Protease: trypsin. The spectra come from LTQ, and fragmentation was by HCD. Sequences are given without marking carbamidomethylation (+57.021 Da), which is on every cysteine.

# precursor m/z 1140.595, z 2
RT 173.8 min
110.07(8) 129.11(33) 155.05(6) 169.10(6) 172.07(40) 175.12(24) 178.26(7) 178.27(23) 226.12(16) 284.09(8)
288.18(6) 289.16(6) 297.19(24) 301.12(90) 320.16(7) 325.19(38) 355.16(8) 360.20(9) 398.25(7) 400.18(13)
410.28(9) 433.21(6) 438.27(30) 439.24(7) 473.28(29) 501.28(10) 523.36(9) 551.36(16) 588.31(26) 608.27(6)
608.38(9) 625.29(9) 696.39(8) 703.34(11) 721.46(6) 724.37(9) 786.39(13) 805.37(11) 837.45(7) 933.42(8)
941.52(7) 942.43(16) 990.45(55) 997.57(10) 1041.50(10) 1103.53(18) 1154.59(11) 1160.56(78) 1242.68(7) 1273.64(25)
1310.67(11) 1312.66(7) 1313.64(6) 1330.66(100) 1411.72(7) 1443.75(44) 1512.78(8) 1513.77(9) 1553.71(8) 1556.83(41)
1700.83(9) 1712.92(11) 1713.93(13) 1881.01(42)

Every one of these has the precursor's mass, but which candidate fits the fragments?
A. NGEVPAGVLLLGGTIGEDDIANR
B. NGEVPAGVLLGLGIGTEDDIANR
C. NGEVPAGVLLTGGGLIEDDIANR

Candidate B, NGEVPAGVLLGLGIGTEDDIANR.

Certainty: high, 99%
Explained peaks: y1 175.12; y2 289.16; y3 360.20; y4 473.28; y5 588.31; y6 703.34; y8 933.42; y9 990.45; y10 1103.53; y11 1160.56; y12 1273.64; y13 1330.66; y14 1443.75; y15 1556.83; y17 1712.92; y19 1881.01; b2 172.07; b3 301.12; b4 400.18; b7 625.29; b8 724.37; b9 837.45; y13-H2O 1312.66; y13-NH3 1313.64; b2-NH3 155.05; b3-NH3 284.09; b7-NH3 608.27; internal PA 169.10; internal PAG 226.12; internal VPAG 325.19; internal PAGVL 438.27; internal PAGVLL 551.36; y17 iso1 1713.93